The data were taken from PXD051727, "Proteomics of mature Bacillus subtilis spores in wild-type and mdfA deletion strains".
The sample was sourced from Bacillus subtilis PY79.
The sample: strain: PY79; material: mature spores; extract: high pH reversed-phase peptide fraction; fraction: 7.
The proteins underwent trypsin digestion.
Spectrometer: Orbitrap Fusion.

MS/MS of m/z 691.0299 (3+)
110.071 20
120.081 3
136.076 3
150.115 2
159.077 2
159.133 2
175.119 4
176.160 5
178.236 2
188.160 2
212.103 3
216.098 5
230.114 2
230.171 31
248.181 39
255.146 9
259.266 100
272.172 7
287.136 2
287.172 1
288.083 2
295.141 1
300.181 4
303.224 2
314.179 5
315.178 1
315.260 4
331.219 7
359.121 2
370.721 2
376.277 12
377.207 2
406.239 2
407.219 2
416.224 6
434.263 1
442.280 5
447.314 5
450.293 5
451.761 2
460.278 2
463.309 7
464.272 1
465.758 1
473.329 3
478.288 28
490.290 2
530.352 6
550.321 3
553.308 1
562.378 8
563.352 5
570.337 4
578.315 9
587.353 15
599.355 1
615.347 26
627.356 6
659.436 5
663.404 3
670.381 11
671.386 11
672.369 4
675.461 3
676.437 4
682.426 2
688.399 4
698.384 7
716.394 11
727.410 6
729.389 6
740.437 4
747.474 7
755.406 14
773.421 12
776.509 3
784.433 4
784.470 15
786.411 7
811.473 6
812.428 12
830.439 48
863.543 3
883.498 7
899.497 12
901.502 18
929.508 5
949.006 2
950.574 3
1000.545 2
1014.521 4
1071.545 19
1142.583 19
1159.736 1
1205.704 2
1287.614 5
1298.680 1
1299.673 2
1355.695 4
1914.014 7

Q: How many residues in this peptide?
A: Residues: 18.

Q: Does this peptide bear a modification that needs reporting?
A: Yes, as follows: a TMT 6/10/11-plex tag on the N-terminus.

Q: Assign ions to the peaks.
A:
110.071	imm. H
120.081	imm. F
159.077	internal-TG
175.119	y1
212.103	internal-TQ-H2O
216.098	internal-TGG
230.114	internal-TQ
230.171	intact tag
255.146	y2-NH3
272.172	y2
287.136	internal-TQG
288.083	internal-GDD
303.224	a1
331.219	b1
359.121	internal-AGDD
442.280	y4
450.293	a2
460.278	b2-H2O
478.288	b2
553.308	y5-NH3
570.337	y5
587.353	a3
615.347	b3
671.386	y6
688.399	a4
698.384	b4-H2O
716.394	b4
755.406	b5-H2O
773.421	b5
784.470	y7
812.428	b6-H2O
830.439	b6
899.497	y8
929.508	b7
1000.545	b8
1014.521	y9
1071.545	y10
1142.583	y11
1287.614	b11
1298.680	y13
1299.673	y13 isotope
1355.695	y14

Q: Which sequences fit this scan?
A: {"(tmt)-TFHTGGVAGDDITQGLPR": 0.99}

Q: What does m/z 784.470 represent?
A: At m/z 784.470 the ion is y7, which denotes the last 7 residues (ITQGLPR), charge 1+.

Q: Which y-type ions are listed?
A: y1, y2, y4, y5, y6, y7, y8, y9, y10, y11, y13 and y14.

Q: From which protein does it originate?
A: DNA-directed RNA polymerase subunit beta' (rpoC, P37871), residues 938 to 955.

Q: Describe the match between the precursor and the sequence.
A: The calculated m/z is 691.0305, so the error is -0.9 ppm.